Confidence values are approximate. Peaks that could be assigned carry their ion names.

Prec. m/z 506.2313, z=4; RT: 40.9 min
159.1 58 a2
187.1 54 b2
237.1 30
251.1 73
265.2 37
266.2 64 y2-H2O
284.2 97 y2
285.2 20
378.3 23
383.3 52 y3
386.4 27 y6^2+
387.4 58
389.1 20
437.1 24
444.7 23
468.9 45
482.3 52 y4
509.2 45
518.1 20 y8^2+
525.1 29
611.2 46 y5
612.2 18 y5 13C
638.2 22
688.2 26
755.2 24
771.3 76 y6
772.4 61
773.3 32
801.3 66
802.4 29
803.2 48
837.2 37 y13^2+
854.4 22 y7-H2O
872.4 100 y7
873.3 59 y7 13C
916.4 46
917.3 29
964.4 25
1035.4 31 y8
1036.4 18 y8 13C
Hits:
* ADYESH(+57.02)NLYTC(+57.02)EVVHK, probability 45%
* AD(+57.02)YESHNLYTC(+57.02)EVVHK, probability 10%
* ADYE(+57.02)SHNLYTC(+57.02)EVVHK, probability 5%
* (+57.02)-ADYESHNLYTC(+57.02)EVVHK, probability 5%
These differ only in where the modification sits.
Precursor neutral mass: 2020.896 Da

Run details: Sample source (organism): Plasmodium berghei ANKA. Sample conditions: strain: ANKA; material: purified gametocytes; extract: co-immunoprecipitation, on-bead trypsin digest. Digestion enzyme: trypsin. Source instrument: Orbitrap Fusion Lumos. Low-resolution MS/MS; allow 0.5 m/z on fragment masses.